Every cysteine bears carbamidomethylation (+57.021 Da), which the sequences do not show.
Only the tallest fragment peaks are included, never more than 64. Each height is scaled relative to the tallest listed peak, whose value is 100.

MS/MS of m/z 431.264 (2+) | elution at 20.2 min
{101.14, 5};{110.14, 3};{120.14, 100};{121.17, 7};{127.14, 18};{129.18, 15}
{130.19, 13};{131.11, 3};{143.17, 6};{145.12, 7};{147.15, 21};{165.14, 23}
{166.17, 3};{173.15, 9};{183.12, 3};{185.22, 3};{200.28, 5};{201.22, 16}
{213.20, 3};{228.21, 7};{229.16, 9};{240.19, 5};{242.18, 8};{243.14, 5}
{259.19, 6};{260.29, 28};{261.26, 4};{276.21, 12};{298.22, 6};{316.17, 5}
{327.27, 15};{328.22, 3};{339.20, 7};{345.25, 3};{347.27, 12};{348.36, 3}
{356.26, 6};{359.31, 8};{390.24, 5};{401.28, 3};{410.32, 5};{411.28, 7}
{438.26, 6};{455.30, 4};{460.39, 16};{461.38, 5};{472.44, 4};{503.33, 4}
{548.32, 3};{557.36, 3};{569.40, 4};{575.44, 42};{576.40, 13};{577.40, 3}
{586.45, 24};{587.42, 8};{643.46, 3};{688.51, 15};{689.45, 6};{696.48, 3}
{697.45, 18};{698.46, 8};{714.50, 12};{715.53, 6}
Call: FQNLVLK, very strong
Molecular formula: C41H68N10O10
Explained intensity: 26%
Cleavages seen: 6 of 6
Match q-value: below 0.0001
Protein: Sulfite reductase (Ferredoxin) (Nmar_0679, A9A486)
Taxon: Nitrosopumilus maritimus
Neutral mass: 860.513 Da
Annotated peaks:
{101.14, 5} [?];{110.14, 3} [?];{120.14, 100} [?];{121.17, 7} [?];{127.14, 18} [?];{129.18, 15} [y1-H2O]
{130.19, 13} [?];{131.11, 3} [?];{143.17, 6} [?];{145.12, 7} [?];{147.15, 21} [y1];{165.14, 23} [?]
{166.17, 3} [?];{173.15, 9} [?];{183.12, 3} [?];{185.22, 3} [?];{200.28, 5} [?];{201.22, 16} [?]
{213.20, 3} [?];{228.21, 7} [?];{229.16, 9} [?];{240.19, 5} [?];{242.18, 8} [?];{243.14, 5} [?]
{259.19, 6} [b2-NH3];{260.29, 28} [y2];{261.26, 4} [?];{276.21, 12} [b2];{298.22, 6} [?];{316.17, 5} [?]
{327.27, 15} [?];{328.22, 3} [?];{339.20, 7} [?];{345.25, 3} [?];{347.27, 12} [?];{348.36, 3} [?]
{356.26, 6} [?];{359.31, 8} [y3];{390.24, 5} [b3];{401.28, 3} [?];{410.32, 5} [?];{411.28, 7} [?]
{438.26, 6} [?];{455.30, 4} [?];{460.39, 16} [?];{461.38, 5} [?];{472.44, 4} [y4];{503.33, 4} [b4]
{548.32, 3} [?];{557.36, 3} [?];{569.40, 4} [y5-NH3];{575.44, 42} [?];{576.40, 13} [?];{577.40, 3} [?]
{586.45, 24} [y5];{587.42, 8} [y5 M+1];{643.46, 3} [?];{688.51, 15} [?];{689.45, 6} [?];{696.48, 3} [?]
{697.45, 18} [b6-H2O or y6-NH3];{698.46, 8} [?];{714.50, 12} [y6];{715.53, 6} [?]

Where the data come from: The sample derives from Nitrosopumilus maritimus SCM1. Recorded for this sample: strain: SCM1; material: whole cells; medium: trace metal clean medium with 1 mM ammonia. The protease here was trypsin. Measurements were performed with Orbitrap Fusion as the instrument. Fragment masses are of low resolution, good to about 0.5 m/z.